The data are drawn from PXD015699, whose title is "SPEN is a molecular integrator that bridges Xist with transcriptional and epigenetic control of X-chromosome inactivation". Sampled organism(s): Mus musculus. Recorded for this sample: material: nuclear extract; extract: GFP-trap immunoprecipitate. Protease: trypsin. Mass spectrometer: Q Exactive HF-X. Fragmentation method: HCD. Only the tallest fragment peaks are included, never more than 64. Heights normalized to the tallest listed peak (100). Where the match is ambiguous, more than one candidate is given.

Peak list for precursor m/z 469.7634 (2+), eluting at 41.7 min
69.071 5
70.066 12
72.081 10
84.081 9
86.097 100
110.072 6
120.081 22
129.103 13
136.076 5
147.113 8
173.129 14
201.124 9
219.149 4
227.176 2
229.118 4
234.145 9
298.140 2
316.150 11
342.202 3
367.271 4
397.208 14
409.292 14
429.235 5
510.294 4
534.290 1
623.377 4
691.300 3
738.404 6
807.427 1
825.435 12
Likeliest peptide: ISDLIYSK (high)
Mods: none; Explained intensity: 74%; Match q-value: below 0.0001; Protein: DBF4-type zinc finger-containing protein 2 homolog (Zdbf2, Q5SS00); Location: 1127-1134; Taxon: Mus musculus; Precursor neutral mass: 937.512 Da; Order taken from the database: none
Fragment annotation: 86.10 is L/I immonium | 397.21 is y3 | 173.13 is a2 | 129.10 is y1-H2O | 825.44 is y7 | 316.15 is b3 | 84.08 is K-NH3 immonium | 201.12 is b2 | 234.15 is y2 | 147.11 is y1 | 738.40 is y6 | 136.08 is Y immonium | 429.24 is b4 | 623.38 is y5 | 510.29 is y4 | 229.12 is internal-DL | 342.20 is internal-DLI | 298.14 is b3-H2O | 227.18 is internal-LI | 807.43 is y7-H2O